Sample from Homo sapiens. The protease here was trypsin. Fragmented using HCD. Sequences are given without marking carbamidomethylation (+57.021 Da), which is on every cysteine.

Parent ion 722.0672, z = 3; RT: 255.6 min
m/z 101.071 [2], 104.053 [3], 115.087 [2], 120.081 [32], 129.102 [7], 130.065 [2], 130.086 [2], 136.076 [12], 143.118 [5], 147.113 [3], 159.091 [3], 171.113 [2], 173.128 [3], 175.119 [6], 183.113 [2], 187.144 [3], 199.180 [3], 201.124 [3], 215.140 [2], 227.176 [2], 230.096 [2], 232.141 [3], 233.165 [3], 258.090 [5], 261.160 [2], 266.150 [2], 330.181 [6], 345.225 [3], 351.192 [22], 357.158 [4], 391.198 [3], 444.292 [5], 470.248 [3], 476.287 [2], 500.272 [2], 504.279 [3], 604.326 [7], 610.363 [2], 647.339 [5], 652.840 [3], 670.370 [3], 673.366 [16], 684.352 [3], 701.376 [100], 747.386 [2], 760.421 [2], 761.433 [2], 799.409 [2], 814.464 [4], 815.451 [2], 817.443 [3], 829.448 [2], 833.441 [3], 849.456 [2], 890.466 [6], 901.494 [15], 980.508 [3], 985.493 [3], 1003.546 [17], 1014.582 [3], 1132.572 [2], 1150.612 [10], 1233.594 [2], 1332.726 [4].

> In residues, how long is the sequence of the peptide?
The peptide is 19 residues long.

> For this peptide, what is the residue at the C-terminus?
The residue is arginine (R).

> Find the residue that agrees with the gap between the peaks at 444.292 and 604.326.
A difference of 160.034 is observed; it matches cysteine (C) with carbamidomethylation, residue mass 160.031.

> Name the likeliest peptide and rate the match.
GLYGIKEELFLSIPCVLGR - confident, 99%

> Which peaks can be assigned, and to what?
y1 = 175.119, y2 = 232.141, y3 = 345.225, y4 = 444.292, y5 = 604.326, y6 = 701.376, y6²⁺ = 351.192, y7 = 814.464, y8 = 901.494, y9 = 1014.582, b2 = 171.113, b4 = 391.198, b5 = 504.279, b8 = 890.466, b9 = 1003.546, b10 = 1150.612, y6-NH3 = 684.352, b12-H2O = 1332.726, a2 = 143.118, a5 = 476.287, int(LS-CO) = 173.128, int(LS-H2O) = 183.113, int(LS) = 201.124, int(PC-CO) = 230.096, int(LF-CO) = 233.165, int(PC) = 258.090, int(LF) = 261.160, int(PCV) = 357.158, int(IKEE) = 500.272, Imm-F = 120.081, Imm-Y = 136.076

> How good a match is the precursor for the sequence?
By calculation the m/z is 722.0660, which means an error of +1.6 ppm.

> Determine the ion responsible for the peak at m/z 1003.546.
That peak, m/z 1003.546, is b9: the first 9 residues (GLYGIKEEL), charge 1+.

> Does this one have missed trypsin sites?
Yes: after K6 (1 in all).